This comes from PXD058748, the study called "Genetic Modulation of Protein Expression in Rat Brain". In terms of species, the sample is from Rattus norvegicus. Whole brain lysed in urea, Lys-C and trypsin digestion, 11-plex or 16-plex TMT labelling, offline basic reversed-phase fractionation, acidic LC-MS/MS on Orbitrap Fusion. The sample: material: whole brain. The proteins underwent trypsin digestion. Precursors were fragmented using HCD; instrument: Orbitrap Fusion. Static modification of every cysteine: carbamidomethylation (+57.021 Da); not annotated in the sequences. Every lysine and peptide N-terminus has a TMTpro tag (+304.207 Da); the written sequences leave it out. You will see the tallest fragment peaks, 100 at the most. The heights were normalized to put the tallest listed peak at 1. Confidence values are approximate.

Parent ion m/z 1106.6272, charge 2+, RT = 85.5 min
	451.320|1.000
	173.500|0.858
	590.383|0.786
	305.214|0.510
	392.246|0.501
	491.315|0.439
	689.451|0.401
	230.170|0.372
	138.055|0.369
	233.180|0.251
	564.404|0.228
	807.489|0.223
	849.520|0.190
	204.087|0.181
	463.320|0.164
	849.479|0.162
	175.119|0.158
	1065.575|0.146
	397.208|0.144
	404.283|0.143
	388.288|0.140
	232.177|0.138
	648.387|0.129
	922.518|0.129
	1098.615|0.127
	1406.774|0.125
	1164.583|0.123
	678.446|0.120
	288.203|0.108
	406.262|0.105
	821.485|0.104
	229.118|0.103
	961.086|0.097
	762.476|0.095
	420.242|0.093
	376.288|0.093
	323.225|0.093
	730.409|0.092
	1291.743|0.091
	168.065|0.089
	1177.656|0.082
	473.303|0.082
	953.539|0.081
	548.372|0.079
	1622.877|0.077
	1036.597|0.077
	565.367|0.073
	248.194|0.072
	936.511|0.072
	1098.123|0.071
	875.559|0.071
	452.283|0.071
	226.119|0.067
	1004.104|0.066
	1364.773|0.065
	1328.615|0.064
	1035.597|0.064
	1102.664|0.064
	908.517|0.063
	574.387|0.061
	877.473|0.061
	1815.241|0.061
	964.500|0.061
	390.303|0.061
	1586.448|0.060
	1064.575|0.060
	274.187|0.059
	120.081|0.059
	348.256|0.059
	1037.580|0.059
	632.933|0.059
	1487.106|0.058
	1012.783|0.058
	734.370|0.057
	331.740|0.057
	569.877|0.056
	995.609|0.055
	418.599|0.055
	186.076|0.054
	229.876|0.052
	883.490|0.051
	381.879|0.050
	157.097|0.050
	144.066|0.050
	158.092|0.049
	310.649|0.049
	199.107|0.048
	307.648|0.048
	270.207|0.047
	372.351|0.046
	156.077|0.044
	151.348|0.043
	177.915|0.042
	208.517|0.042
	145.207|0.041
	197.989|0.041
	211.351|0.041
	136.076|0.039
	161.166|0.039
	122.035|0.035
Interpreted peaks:
y1 451.320
b3 590.383
tag ion 305.214
b1 392.246
b2 491.315
b4 689.451
y2 564.404
y4 807.489
a2 463.320
b5 849.479
y5 922.518
prec-NH3++ isotope 1098.615
y3 678.446
a5 821.485
b8 1177.656
b2-H2O 473.303
y11 1622.877
y6 isotope 1036.597
b6 936.511
prec-NH3++ 1098.123
y6 1035.597
a6 908.517
b7 1064.575
Best hit: SVVVCSQLLDENLK
Probability: 99%
Modified residues: only the fixed ones; Elemental formula: C84[13C]14H168N20[15N]4O30S; Calculated monoisotopic mass: 2211.2430 Da; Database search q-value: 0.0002; Source protein: Methionine synthase (Mtr, Q9Z2Q4); Location: 877-890; Taxon: Rattus norvegicus; Precursor neutral mass: 2211.240 Da; Residues whose order the peaks leave open: none